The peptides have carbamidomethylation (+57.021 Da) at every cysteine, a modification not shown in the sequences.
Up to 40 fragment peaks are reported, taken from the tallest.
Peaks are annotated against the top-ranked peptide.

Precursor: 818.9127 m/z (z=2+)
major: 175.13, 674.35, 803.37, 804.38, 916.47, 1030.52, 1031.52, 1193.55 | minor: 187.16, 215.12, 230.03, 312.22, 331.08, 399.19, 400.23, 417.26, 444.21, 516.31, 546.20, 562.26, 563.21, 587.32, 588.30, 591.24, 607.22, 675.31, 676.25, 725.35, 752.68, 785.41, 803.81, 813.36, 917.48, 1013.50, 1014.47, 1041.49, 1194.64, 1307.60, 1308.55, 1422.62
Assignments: {"175.13": "y1+ +R", "417.26": "y3+ +LE", "516.31": "y4+ +V", "587.32": "y5+ +A", "674.35": "y6+ +S", "803.37": "y7+ +E", "916.47": "y8+ +I", "1030.52": "y9+ +N", "1193.55": "y10+ +Y", "1307.60": "y11+ +N", "1422.62": "y12+ +D", "215.12": "b2+ +LT", "444.21": "b4+ +DN", "607.22": "b5+ +Y", "399.19": "y3-H2O+", "400.23": "y3-NH3+", "785.41": "y7-H2O+", "1013.50": "y9-NH3+", "312.22": "b3-H2O+", "187.16": "a2+", "675.31": "y6+ isotope", "917.48": "y8+ isotope", "1014.47": "y9-NH3+ isotope", "1031.52": "y9+ isotope", "1194.64": "y10+ isotope", "1308.55": "y11+ isotope"}
Top candidate: LTDNYNIESAVLER
How sure: confident, 99%
PTMs: none; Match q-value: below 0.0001; Source protein: Arsenite methyltransferase (Tery_1991, Q113T2); Protein positions: 21-34; Protein's organism: Trichodesmium erythraeum; Neutral mass: 1635.811 Da

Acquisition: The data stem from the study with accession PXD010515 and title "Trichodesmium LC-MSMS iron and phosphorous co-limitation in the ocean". The sample was prepared from Trichodesmium erythraeum IMS101. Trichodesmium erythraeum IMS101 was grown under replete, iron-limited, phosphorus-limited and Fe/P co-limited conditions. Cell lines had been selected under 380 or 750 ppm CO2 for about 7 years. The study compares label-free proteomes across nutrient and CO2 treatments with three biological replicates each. Sample details: strain: IMS101. The peptides result from digestion with trypsin. The instrument was Orbitrap Fusion. The fragment scans are low resolution (about ±0.5 m/z).